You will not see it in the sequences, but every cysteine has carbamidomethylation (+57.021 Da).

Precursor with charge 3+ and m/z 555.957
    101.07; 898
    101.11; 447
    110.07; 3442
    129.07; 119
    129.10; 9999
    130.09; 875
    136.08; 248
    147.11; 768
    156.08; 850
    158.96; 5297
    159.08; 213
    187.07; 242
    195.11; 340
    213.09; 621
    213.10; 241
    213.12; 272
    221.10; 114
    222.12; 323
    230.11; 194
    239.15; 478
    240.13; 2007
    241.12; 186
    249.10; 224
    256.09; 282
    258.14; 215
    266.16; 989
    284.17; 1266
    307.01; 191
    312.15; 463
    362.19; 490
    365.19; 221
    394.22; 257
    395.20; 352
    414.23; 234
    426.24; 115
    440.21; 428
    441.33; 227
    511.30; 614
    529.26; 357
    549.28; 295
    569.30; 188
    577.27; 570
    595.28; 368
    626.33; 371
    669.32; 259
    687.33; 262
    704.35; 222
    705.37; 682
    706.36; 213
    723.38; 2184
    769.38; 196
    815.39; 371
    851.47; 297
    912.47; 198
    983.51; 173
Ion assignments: 147.11 y1 +K, 284.17 y2 +H, 511.30 y4 +VQ, 626.33 y5 +D, 723.38 y6 +P, 362.19 y6^2, 851.47 y7 +K, 426.24 y7^2, 569.30 y10^2 +GTQ, 769.38 y14^2, 258.14 b2 +KE, 414.23 b4 +GV, 529.26 b5 +D, 687.33 b7 +GT, 815.39 b8 +Q, 129.10 y1-18, 130.09 y1-17, 266.16 y2-18, 394.22 y3-18, 395.20 y3-17, 705.37 y6-18, 706.36 y6-17, 240.13 b2-18, 241.12 b2-17, 669.32 b7-18, 101.11 a1, 312.15 int PDV, 365.19 int VQH, 440.21 int PDVQ, 577.27 int PDVQH, 101.07 immonium Q, 110.07 immonium H
Ranked matches: {"KEGVDGTQKPDVQHK": "99%"}
Modifications: none; Calculated mass: 1664.8482 Da; Organism: Rattus norvegicus; Neutral mass: 1664.849 Da

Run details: The biological material was derived from Rattus norvegicus. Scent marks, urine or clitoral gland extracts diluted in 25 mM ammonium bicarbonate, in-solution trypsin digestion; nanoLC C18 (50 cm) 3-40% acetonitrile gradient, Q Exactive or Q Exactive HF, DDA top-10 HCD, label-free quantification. Sample details: method: nanoLC-MS/MS, data-dependent acquisition, label-free. Digestion enzyme: trypsin.